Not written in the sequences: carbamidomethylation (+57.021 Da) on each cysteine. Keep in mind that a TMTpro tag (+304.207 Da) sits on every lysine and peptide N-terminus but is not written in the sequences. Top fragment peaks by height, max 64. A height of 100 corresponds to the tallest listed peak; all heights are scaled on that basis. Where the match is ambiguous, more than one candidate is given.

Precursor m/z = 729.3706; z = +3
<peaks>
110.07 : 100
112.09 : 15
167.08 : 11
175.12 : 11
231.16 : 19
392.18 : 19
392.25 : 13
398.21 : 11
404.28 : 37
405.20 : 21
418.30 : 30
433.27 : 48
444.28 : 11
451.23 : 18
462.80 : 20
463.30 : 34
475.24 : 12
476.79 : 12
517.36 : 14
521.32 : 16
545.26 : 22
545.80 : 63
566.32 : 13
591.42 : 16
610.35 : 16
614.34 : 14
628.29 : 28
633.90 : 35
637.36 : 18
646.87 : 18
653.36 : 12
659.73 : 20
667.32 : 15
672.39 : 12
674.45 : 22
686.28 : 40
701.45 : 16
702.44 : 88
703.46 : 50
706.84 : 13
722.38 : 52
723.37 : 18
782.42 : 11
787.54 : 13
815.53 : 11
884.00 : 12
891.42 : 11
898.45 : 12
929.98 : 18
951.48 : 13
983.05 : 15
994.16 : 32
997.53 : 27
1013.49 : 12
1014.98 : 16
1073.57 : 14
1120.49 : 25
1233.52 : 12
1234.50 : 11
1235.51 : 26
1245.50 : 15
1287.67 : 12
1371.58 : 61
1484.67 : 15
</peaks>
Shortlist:
* VLGQLHGGPSSCSATGTN[-17.0265]R [speculative, 35%]
Neutral mass: 2185.090 Da
Peak assignments: 110.07 = imm. H; 112.09 = imm. R-NH3; 175.12 = y1; 404.28 = b1; 476.79 = b6++; 517.36 = b2; 674.45 = a4; 686.28 = y14++; 702.44 = b4; 723.37 = precursor-H2O+++; 787.54 = a5; 815.53 = b5; 898.45 = b16-H2O++; 1234.50 = y13; 1371.58 = y14; 1484.67 = y15

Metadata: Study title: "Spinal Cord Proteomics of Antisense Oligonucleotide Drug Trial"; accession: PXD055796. The analysed material came from Homo sapiens. Sample details: run type: fraction series; material: spinal cord tissue; extract: high-pH reversed-phase peptide fraction; fraction: 06. Protease for the digest: trypsin. Mass spectrometer Orbitrap Astral, fragmentation HCD.